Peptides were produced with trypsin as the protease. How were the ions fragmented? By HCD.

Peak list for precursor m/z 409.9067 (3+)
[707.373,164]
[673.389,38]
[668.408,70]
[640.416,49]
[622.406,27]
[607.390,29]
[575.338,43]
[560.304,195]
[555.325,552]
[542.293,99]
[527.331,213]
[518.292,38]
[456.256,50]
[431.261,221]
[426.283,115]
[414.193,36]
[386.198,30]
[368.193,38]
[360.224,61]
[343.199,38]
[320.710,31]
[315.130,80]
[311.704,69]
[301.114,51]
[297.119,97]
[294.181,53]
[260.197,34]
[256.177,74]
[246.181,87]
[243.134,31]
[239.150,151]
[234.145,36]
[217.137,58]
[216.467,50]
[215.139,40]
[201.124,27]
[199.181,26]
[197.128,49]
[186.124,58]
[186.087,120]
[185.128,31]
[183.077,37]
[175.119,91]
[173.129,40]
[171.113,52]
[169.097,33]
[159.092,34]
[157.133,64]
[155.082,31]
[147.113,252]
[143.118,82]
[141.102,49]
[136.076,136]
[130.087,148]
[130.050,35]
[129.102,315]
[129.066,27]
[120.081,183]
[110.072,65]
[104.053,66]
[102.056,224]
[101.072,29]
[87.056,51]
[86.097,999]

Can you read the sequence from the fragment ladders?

The precursor m/z of 409.9067 at charge 3+ translates to a neutral mass of 1226.698 Da.

With water plus a proton (19.018) as the starting point, the y ladder from the C-terminus reads:
y1 147.113: +128.095 = K
y2 246.181: +99.068 = V
y3 360.224: +114.043 = N
y4 431.261: +71.037 = A
y5 560.304: +129.043 = E
y6 673.389: +113.085 = L/I
From: last y ion; to: whole peptide (MH+); difference: 554.32 = residues not identified by this step

b series | from N-terminus | start H+ (1.007):
b2 256.177: +255.170 = maybe R + V; order not shown
b4 426.283: +170.106 = maybe A + V, or G + L/I; order not shown
b5 555.325: +129.042 = E
b6 668.408: +113.083 = L/I

Combined: <255.170><170.106>ELEANVK. These steps give only the mass of each gap. L is written for L/I.

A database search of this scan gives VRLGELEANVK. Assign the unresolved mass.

255.170 = VR (calculated 255.170)
170.106 = LG (calculated 170.106)
Whole peptide: calculated 1226.698 Da, measured 1226.698.

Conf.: 0.99
Ions assigned:
  86.097 imm L/I
  87.056 imm N
  102.056 imm E
  129.102 y1-18
  130.087 y1-17
  143.118 internal LG-28
  147.113 y1
  171.113 internal LG
  186.087 internal AN
  215.139 internal EL-28
  239.150 b2-17
  243.134 internal EL
  246.181 y2
  256.177 b2
  297.119 internal EAN-18
  315.130 internal EAN
  343.199 y3-17
  360.224 y3
  426.283 b4
  431.261 y4
  456.256 internal RLGE
  527.331 a5
  542.293 y5-18
  555.325 b5
  560.304 y5
  640.416 a6
  668.408 b6
  673.389 y6